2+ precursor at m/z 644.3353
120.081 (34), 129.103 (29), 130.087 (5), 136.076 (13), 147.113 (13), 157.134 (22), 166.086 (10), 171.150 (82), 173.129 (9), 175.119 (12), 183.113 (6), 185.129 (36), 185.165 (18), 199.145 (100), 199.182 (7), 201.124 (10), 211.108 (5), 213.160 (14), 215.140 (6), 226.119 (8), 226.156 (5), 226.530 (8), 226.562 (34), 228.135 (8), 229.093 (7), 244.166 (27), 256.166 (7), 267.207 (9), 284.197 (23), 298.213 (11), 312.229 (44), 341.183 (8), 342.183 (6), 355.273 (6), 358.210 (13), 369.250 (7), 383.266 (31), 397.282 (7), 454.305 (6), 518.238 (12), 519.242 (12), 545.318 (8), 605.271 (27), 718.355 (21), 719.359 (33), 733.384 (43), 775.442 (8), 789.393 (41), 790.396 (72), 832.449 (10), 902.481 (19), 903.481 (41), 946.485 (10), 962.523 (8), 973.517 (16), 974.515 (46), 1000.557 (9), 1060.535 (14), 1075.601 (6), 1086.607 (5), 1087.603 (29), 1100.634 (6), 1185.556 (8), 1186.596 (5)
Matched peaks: 175.119 (y1), 211.108 (b2-NH3), 228.135 (b2), 342.183 (b3), 545.318 (y4), 733.384 (y6), 832.449 (y7), 946.485 (y8), 1060.535 (y9)
Top hit: INNNVGMWAIR
How sure: highly likely
Lower-ranked matches: nothing close
Mods: none
Chemical formula: C56H90N18O15S
Monoisotopic mass: 1286.6554 Da
Intensity explained: 10%
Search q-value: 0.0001
Protein's organism: Fervidobacterium pennivorans
Observed mass: 1286.656 Da
Order not fixed by the main ion series: I1-N2, G6-M7, W8-I10
Likely also present: VVIAIALSC[+57.0215]NPK [z=2] - 147.113 (y1), 199.145 (b2), 244.166 (y2), 312.229 (b3), 358.210 (y3), 383.266 (b4), 518.238 (y4), 605.271 (y5), 718.355 (y6), 789.393 (y7), 902.481 (y8), 973.517 (y9)

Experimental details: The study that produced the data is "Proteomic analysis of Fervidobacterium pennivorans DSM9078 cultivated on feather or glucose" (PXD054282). The specimen is from Fervidobacterium pennivorans DSM 9078. The peptides come from proteins digested with trypsin. Note that the instrument was Orbitrap Exploris 480.